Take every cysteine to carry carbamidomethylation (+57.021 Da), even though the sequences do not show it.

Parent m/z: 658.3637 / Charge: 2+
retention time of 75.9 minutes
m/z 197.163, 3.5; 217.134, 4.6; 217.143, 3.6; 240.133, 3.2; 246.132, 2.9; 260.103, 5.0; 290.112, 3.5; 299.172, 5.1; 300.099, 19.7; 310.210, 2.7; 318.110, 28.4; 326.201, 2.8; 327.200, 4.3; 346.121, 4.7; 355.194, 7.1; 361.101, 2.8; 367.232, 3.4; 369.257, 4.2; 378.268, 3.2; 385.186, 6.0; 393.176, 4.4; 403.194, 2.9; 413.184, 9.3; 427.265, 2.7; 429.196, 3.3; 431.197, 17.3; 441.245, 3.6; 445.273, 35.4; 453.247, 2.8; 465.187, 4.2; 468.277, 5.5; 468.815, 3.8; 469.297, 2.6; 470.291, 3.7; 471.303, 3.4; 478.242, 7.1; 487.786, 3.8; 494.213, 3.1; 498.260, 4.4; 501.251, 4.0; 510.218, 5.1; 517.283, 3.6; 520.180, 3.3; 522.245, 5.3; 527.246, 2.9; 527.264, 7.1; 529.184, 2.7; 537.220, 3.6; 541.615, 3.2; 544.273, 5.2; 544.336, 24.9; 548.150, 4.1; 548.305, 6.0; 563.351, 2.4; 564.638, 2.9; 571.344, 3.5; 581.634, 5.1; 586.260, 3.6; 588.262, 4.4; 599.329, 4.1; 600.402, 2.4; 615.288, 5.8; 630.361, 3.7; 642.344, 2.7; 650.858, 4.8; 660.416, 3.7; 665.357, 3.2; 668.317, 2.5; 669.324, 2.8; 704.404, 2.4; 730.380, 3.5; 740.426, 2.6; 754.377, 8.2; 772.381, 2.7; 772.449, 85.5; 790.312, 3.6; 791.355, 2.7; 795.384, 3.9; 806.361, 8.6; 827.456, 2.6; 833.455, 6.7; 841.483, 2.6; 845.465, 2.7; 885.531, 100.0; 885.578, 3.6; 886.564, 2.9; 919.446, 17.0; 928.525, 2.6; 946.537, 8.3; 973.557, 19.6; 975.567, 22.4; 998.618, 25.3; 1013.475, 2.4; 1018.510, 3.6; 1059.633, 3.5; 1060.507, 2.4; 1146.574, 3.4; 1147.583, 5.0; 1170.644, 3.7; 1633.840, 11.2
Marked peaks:
a3+ 290.112
b3-H2O+ 300.099
b3+ 318.110
a4+ 403.194
b4-H2O+ 413.184
y4-H2O+ 427.265
b4+ 431.197
y4+ 445.273
b5+ 544.273
y5+ 544.336
y6-NH3+ 642.344
b7-H2O+ 754.377
b7+ 772.381
y7+ 772.449
y8+ 885.531
y9+ 998.618
Peptide matches:
1) EGMILLDVGLQK, probability 0.90
Chemical formula: C58H102N14O18S; Theoretical neutral mass: 1314.7217 Da; Precursor mass error: -6.7 ppm; Cleavages seen: 5 of 11; Protein match: Protein FAM151A (FAM151A, F1N3E9); Taxon: Bos taurus

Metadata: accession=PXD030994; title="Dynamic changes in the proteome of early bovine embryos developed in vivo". The biological source of the sample is Bos taurus. Protease: trypsin. The instrument used was timsTOF Pro.